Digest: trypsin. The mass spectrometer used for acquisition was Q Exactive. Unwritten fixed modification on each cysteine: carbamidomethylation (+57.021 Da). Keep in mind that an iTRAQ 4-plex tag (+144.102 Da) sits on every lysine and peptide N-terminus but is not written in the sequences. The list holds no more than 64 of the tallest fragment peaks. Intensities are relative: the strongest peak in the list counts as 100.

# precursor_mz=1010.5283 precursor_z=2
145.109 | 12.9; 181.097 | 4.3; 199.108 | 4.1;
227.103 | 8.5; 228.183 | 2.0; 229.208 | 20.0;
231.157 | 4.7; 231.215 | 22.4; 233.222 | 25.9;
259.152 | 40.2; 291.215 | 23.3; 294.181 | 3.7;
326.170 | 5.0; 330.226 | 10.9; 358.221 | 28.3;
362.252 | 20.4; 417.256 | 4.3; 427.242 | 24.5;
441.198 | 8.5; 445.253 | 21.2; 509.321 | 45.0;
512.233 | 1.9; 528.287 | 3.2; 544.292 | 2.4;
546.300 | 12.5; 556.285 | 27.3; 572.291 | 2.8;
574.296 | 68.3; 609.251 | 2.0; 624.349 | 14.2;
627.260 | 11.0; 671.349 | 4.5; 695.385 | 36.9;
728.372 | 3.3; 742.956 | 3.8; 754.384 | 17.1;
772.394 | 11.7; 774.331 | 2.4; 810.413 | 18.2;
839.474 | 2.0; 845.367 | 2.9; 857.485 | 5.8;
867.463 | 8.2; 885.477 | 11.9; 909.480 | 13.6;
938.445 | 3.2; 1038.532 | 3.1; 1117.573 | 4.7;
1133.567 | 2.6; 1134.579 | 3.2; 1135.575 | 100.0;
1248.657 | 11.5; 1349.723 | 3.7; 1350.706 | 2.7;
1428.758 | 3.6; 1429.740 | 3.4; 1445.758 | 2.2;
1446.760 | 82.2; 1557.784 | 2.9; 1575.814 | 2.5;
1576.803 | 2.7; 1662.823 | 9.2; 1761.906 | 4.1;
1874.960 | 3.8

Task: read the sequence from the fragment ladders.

The uncharged mass of the precursor at m/z 1010.5283 (2+) is 2019.042 Da.

y series (read from the C-terminus; start 19.018, water plus a proton):
y1 291.215: +272.197 = K(+144.10)
y2 362.252: +71.037 = A
y3 509.321: +147.069 = F
y4 624.349: +115.028 = D
y5 695.385: +71.036 = A
y6 810.413: +115.028 = D
y7 909.480: +99.067 = V
y8 1038.532: +129.052 = E
y9 1135.575: +97.043 = P
y10 1248.657: +113.082 = L/I
y12 1446.760: +198.103 = a gap (could be P + T, in either order)
y13 1575.814: +129.054 = E
y 1761.906: +186.092 = a gap (could be W, or S + V, in either order)
From: last y ion; to: whole peptide (MH+); difference: 258.14 = N with the terminal +144.10

b ions, from the N-terminus, starting at a proton (1.007):
b1 259.152: +258.145 = N with the terminal +144.10
b2 358.221: +99.069 = V
b3 445.253: +87.032 = S
b4 574.296: +129.043 = E
b5 671.349: +97.053 = P
b6 772.394: +101.045 = T
b7 885.477: +113.083 = L/I

NVSEPTLPEVDADFAK, calculated mass 2019.040 Da, is the peptide that was matched. The ladders do not distinguish L from I.

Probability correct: 99%
Identified fragments: 291.215 -> y(1) +K | 362.252 -> y(2) +A | 509.321 -> y(3) +F | 624.349 -> y(4) +D | 695.385 -> y(5) +A | 810.413 -> y(6) +D | 909.480 -> y(7) +V | 1038.532 -> y(8) +E | 1135.575 -> y(9) +P | 1248.657 -> y(10) +L | 1446.760 -> y(12) +PT | 1575.814 -> y(13) +E | 1662.823 -> y(14) +S | 1761.906 -> y(15) +V | 259.152 -> b(1) +N | 358.221 -> b(2) +V | 445.253 -> b(3) +S | 574.296 -> b(4) +E | 671.349 -> b(5) +P | 772.394 -> b(6) +T | 885.477 -> b(7) +L | 1117.573 -> y(9)-H2O | 1428.758 -> y(12)-H2O | 1429.740 -> y(12)-NH3 | 1557.784 -> y(13)-H2O | 427.242 -> b(3)-H2O | 556.285 -> b(4)-H2O | 754.384 -> b(6)-H2O | 867.463 -> b(7)-H2O | 231.157 -> a(1) | 330.226 -> a(2) | 417.256 -> a(3) | 546.300 -> a(4) | 857.485 -> a(7) | 181.097 -> internal PT-H2O | 199.108 -> internal PT | 227.103 -> internal EP | 326.170 -> internal PEV | 441.198 -> internal PEVD | 512.233 -> internal PEVDA | 627.260 -> internal PEVDAD | 145.109 -> whole tag